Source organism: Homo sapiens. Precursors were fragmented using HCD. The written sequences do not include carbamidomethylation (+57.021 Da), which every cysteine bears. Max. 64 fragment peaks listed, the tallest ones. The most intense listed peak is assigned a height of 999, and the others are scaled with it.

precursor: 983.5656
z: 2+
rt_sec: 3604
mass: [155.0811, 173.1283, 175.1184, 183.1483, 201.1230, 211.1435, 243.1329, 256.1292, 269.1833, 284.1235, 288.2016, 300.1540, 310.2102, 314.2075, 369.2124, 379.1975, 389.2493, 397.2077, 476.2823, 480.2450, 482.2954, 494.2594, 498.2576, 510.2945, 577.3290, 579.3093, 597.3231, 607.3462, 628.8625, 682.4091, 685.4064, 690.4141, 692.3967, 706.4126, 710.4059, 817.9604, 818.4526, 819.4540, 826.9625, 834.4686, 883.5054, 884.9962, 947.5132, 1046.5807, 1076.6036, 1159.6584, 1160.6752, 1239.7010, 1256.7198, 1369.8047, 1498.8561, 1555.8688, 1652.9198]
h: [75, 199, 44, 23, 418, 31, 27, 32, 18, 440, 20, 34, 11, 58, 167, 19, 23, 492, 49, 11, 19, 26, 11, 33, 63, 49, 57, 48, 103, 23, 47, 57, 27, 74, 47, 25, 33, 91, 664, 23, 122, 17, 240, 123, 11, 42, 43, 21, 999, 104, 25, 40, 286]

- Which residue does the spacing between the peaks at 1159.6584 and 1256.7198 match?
  Gap 97.0614: proline (P), residue mass 97.0528.

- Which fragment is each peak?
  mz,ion
175.1184,y_1
288.2016,y_2
389.2493,y_3
476.2823,y_4
577.3290,y_5
690.4141,y_6
819.4540,y_7
947.5132,y_8
1046.5807,y_9
1159.6584,y_10
1256.7198,y_11
628.8625,y_11^2
1369.8047,y_12
685.4064,y_12^2
1498.8561,y_13
1555.8688,y_14
1652.9198,y_15
826.9625,y_15^2
883.5054,y_16^2
201.1230,b_2
314.2075,b_3
597.3231,b_6
710.4059,b_7
1239.7010,y_11-NH3
817.9604,y_15-H2O^2
818.4526,y_15-NH3^2
579.3093,b_6-H2O
692.3967,b_7-H2O
173.1283,a_2
682.4091,a_7
155.0811,internal-PG
183.1483,internal-IP-CO
211.1435,internal-IP
243.1329,internal-EL
284.1235,internal-PGE
300.1540,internal-GEL
310.2102,internal-VIP
397.2077,internal-IPGE
494.2594,internal-PGELP
607.3462,internal-PGELPL

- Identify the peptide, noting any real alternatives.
  TVIPGELPLVQELTSTLR 0.99